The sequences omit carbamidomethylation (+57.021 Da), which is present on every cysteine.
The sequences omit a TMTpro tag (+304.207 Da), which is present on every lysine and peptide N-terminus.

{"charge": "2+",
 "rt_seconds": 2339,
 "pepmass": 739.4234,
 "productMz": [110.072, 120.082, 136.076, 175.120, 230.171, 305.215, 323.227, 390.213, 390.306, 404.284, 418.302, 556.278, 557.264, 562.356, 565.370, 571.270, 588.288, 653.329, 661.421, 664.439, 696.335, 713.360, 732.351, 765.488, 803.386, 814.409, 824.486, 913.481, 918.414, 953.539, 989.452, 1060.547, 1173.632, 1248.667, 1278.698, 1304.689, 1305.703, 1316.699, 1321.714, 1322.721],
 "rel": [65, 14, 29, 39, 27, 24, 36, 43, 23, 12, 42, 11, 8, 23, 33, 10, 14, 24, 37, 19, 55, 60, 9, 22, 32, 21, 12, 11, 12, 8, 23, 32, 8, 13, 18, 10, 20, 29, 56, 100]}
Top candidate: LFVTPPEGSAR
Chance of being right: 0.99
Precursor error: +4.1 ppm | Backbone bonds with an ion: 6 of 10 | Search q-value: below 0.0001 | Protein's organism: Mus musculus | Measured neutral mass: 1476.832 Da | Order not fixed by the main ion series: P5-E7, G8-A10
Fragment ions:
y1: 175.120
y4: 390.213
y7: 713.360
y8: 814.409
y9: 913.481
y10: 1060.547
b1: 418.302
b2: 565.370
b3: 664.439
b4: 765.488
y7-17: 696.335
a1: 390.306
Imm-F: 120.082
tag ion: 305.215

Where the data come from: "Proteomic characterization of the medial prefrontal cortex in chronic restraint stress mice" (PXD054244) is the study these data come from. Species: Mus musculus. Sample details: material: medial prefrontal cortex. enzyme=trypsin. Instrument for these spectra: Orbitrap Fusion Lumos.